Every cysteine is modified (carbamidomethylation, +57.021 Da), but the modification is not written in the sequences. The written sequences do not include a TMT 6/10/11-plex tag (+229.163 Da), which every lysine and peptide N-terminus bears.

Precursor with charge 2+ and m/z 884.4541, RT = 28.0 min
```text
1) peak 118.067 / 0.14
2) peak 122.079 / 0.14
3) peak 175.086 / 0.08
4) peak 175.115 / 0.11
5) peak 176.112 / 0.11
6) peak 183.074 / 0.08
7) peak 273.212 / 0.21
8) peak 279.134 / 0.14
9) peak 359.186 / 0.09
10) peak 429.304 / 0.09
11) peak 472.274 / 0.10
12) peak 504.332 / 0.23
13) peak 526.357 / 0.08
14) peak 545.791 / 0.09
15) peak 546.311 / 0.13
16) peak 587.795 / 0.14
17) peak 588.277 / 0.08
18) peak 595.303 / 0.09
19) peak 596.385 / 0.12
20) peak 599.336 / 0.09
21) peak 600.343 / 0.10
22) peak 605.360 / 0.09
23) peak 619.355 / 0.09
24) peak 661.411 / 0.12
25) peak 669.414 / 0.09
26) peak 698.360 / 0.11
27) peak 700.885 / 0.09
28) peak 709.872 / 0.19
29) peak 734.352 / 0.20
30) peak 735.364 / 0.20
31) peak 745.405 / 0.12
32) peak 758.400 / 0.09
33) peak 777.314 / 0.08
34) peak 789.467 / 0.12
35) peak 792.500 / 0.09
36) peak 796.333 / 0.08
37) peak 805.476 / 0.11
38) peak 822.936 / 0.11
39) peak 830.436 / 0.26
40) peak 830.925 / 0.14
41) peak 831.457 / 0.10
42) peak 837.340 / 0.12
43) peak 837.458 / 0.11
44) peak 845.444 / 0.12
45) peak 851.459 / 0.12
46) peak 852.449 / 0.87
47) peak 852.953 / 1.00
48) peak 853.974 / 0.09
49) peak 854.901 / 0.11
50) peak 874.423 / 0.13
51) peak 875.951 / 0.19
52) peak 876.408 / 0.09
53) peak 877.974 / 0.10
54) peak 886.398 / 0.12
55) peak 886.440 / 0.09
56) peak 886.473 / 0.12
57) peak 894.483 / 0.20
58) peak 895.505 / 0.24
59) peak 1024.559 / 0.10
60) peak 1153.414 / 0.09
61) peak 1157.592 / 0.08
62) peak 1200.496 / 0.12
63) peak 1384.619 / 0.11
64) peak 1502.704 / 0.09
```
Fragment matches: 504.332: y3 +GAK; 619.355: y4 +D; 837.458: y6 +AF; 894.483: y7 +G; 734.352: y12^2+; 874.423: b6; 273.212: a1; 852.449: p-CH4SO^2+; 875.951: p-NH3^2+; 852.953: p-CH4SO^2+ iso1
Rank 1: APM[Oxidation]VDN[Deamidated]GAFDGAK [uncertain]

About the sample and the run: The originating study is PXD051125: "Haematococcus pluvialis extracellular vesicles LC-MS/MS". Experimental condition: organism: Haematococcus pluvialis; material: extracellular vesicles from culture medium; treatment: high light (350 µmol/m2/s) and sodium acetate (45 mM) stress; extract: exosome protein extraction kit, tryptic peptides; method: TMT labelling, HPLC fractionation, LC-MS/MS. Digestion: trypsin.